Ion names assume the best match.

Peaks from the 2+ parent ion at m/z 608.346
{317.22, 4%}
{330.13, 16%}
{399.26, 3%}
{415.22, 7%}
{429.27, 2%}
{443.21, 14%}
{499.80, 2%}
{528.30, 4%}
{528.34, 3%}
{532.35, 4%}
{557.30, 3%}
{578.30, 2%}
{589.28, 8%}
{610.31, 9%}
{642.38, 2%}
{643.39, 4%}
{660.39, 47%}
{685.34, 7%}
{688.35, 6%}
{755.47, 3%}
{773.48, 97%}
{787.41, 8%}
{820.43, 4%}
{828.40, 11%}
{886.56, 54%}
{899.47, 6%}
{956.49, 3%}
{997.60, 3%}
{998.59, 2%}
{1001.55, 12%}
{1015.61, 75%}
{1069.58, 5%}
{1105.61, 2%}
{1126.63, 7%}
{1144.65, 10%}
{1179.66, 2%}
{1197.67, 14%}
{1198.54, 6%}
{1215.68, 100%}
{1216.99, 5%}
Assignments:
- 317.22: y3 +GLK
- 660.39: y5 +EK[hydroxyisobutyryl]
- 773.48: y6 +L
- 886.56: y7 +I
- 1015.61: y8 +E
- 1144.65: y9 +E
- 330.13: b3 +AEE
- 443.21: b4 +I
- 685.34: b6 +LE
- 899.47: b7 +K[hydroxyisobutyryl]
- 956.49: b8 +G
- 1069.58: b9 +L
- 642.38: y5-H2O
- 755.47: y6-H2O
- 997.60: y8-H2O
- 998.59: y8-NH3
- 1126.63: y9-H2O
- 415.22: a4
- 1215.68: precursor
Putative peptide: AEEILEK[hydroxyisobutyryl]GLK
Confidence: 90%
Formula: C54H94N12O19
Theoretical neutral mass: 1214.6758 Da
Share of listed intensity explained: 80%
Bonds covered: 9 of 9
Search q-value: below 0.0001
Source protein: Large ribosomal subunit protein uL5 (Rpl11, Q9CXW4)
Protein's organism: Mus musculus
Neutral mass: 1214.677 Da
Order not fixed by the main ion series: none

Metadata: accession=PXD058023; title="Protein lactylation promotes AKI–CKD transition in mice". The sample derives from Mus musculus. Experimental condition: material: kidney. For digestion, trypsin was used. The instrument used was timsTOF Pro. The peak lists were processed by MaxQuant, which moves fragments of known charge to their 1+ m/z.